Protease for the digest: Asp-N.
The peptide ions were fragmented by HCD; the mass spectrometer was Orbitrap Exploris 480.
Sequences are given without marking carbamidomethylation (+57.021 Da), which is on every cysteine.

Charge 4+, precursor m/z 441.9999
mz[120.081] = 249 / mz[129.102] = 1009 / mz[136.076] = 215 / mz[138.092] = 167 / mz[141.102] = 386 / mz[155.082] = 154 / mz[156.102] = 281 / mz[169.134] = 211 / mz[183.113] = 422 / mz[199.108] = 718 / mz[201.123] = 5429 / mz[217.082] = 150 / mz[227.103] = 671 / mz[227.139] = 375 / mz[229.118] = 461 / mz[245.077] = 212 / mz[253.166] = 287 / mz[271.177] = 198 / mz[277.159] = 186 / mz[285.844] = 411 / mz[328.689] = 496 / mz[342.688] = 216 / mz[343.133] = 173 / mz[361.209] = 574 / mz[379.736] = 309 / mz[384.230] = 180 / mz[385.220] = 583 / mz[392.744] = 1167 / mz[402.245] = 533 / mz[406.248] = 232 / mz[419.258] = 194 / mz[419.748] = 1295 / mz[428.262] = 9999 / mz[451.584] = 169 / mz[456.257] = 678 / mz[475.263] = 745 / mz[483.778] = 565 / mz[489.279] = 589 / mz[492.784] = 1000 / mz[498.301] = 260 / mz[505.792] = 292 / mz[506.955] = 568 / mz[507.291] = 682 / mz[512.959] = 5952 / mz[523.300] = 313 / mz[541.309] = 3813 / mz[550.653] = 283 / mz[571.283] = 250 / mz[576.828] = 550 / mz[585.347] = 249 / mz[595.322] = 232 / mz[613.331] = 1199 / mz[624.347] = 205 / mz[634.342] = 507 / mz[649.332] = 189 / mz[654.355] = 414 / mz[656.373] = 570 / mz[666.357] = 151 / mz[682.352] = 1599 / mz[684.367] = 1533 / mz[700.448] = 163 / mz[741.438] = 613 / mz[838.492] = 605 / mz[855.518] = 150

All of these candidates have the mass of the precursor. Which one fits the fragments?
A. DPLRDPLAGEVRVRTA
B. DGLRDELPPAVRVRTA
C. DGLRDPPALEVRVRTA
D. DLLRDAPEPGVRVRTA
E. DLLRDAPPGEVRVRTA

DLLRDAPEPGVRVRTA, option D.

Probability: 99%
Peaks accounted for: 155.082 PG internal; 199.108 PE-CO internal; 201.123 a2; 227.103 PE internal; 229.118 b2; 285.844 y8+++; 342.688 b6++; 361.209 y10+++; 379.736 y7++; 385.220 LRD internal; 419.258 y8-H2O++; 419.748 y8-NH3++; 428.262 y8++; 456.257 LRDA internal; 475.263 y13+++; 483.778 y9-H2O++; 492.784 y9++; 498.301 b4; 512.959 y14+++; 541.309 y10++; 550.653 y15+++; 576.828 y11++; 585.347 y5-NH3; 595.322 b5-H2O; 613.331 b5; 634.342 y12++; 656.373 a6; 666.357 b6-H2O; 684.367 b6; 741.438 y7-NH3; 838.492 y8-NH3; 855.518 y8